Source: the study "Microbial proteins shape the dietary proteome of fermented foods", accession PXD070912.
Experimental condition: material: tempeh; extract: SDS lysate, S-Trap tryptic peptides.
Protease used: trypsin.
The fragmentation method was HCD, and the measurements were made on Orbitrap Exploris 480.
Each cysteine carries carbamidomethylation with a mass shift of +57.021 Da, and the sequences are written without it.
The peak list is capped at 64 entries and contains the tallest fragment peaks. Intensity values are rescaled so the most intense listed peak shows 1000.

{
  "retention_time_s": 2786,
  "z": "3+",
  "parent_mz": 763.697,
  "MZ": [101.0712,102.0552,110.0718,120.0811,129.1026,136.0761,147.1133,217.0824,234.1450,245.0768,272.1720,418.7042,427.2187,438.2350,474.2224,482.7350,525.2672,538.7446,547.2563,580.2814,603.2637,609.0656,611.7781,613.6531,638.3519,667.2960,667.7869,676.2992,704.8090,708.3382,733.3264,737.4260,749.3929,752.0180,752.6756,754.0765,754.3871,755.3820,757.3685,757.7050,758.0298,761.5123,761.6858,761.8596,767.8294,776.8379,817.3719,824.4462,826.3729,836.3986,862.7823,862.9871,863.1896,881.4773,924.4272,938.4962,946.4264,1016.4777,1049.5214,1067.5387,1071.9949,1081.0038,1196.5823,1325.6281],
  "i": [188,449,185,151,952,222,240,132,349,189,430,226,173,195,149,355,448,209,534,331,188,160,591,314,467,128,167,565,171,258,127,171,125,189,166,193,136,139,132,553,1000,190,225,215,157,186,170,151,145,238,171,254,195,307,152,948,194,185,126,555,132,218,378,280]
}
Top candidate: KQ[+0.9840]GQHQQQEEEGGSVLSGFSK
Probability: 0.80
Lower-ranked matches: KQGQ[+0.9840]HQQQEEEGGSVLSGFSK [0.10]; KQGQHQ[+0.9840]QQEEEGGSVLSGFSK [0.05]
Positional isomers that this scan does not fully resolve.
Neutral mass: 2288.069 Da
Identified fragments for the leading candidate: immonium Q (101.0712), immonium E (102.0552), immonium H (110.0718), immonium F (120.0811), y1-H2O+ (129.1026), y1+ (147.1133), y2+ (234.1450), b7++ (418.7042), y4+ (438.2350), b8-NH3++ (474.2224), b8++ (482.7350), y5+ (525.2672), b9-NH3++ (538.7446), b9++ (547.2563), b5+ (580.2814), b10-NH3++ (603.2637), b10++ (611.7781), y6+ (638.3519), b11-H2O++ (667.2960), b11-NH3++ (667.7869), b11++ (676.2992), b12++ (704.8090), b6+ (708.3382), b13++ (733.3264), y7+ (737.4260), p-H2O+++ (757.7050), p-NH3+++ (758.0298), b14-H2O++ (767.8294), b14++ (776.8379), b15-H2O++ (817.3719), y8+ (824.4462), b15++ (826.3729), b7+ (836.3986), y9+ (881.4773), y10+ (938.4962), b18-NH3++ (946.4264), y19++ (1016.4777), y11-H2O+ (1049.5214), y11+ (1067.5387), b20++ (1071.9949), y20++ (1081.0038), y12+ (1196.5823), y13+ (1325.6281)